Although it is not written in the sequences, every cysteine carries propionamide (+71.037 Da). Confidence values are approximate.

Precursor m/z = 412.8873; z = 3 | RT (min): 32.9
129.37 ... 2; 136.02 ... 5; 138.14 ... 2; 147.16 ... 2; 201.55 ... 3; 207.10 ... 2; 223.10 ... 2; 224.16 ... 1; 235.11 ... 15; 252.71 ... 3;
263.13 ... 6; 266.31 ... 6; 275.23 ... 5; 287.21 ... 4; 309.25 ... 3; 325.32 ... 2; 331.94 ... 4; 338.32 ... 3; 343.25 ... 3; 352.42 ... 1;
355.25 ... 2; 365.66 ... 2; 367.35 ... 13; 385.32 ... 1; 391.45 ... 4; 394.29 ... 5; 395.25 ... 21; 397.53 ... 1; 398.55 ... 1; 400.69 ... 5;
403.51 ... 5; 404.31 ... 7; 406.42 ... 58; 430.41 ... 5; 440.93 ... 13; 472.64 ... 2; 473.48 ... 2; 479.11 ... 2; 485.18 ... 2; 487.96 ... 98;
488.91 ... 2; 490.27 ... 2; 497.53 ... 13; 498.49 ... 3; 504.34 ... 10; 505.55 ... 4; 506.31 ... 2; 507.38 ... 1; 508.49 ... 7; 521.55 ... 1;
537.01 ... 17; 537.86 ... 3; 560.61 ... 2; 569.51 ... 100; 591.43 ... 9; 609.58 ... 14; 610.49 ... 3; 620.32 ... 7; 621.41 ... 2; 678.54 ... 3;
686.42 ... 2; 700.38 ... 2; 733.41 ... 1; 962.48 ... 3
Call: VYDELLGGDKK
Probability correct: 99%
Runners-up: -
PTMs: none
Chemical formula: C55H89N13O19
Theoretical neutral mass: 1235.6398 Da
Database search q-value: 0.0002
Neutral mass: 1235.640 Da
Fragment assignments:
Y immonium 136.02
a2 235.11
y5++ 252.71
b2 263.13
y2 275.23
y6++ 309.25
b6++ 367.35
y9++ 487.96
y5 504.34
b10-H2O++ 537.01
y10++ 569.51
b5 620.32
b5 M+1 621.41
b9 962.48

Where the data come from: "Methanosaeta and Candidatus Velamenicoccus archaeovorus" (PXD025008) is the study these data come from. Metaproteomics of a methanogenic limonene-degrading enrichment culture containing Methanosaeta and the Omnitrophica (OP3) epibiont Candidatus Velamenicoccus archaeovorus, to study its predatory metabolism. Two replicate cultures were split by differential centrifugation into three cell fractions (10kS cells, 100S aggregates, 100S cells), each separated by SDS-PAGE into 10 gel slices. Sample conditions: run type: fraction series; organism: Methanosaeta and Candidatus Velamenicoccus archaeovorus (enrichment culture); material: cells; medium: methanogenic medium with limonene as carbon source; extract: 10 000 S pellet (10kS cells); fraction: gel slice 02. Proteolysis was carried out with trypsin. Mass spectrometer: LTQ Orbitrap Velos. Fragmentation method: CID. Fragments were measured at unit resolution, so match them within 0.5 m/z.